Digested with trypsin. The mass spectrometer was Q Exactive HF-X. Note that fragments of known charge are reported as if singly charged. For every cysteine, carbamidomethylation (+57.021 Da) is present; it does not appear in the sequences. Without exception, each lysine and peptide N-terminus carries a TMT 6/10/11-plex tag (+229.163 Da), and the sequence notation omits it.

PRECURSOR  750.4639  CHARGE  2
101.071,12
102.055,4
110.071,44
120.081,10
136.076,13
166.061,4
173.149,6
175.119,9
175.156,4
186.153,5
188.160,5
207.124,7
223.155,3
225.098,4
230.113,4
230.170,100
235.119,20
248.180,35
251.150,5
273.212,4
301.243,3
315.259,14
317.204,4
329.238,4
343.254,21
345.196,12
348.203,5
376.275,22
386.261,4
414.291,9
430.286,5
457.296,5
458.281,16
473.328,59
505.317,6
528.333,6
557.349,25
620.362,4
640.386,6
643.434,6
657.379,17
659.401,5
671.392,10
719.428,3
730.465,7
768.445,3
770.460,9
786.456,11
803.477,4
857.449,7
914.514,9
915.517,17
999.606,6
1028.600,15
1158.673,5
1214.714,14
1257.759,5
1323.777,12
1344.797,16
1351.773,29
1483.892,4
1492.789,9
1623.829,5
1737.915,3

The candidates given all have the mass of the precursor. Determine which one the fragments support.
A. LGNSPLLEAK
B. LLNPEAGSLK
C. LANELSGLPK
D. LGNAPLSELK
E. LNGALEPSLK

LANELSGLPK, candidate C.

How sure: firm
Marked peaks: 102.055 is imm. E, 230.170 is tag ion, 315.259 is a1, 343.254 is b1, 376.275 is y1, 414.291 is b2, 473.328 is y2, 528.333 is b3, 643.434 is y4, 657.379 is b4, 730.465 is y5, 770.460 is b5, 914.514 is b7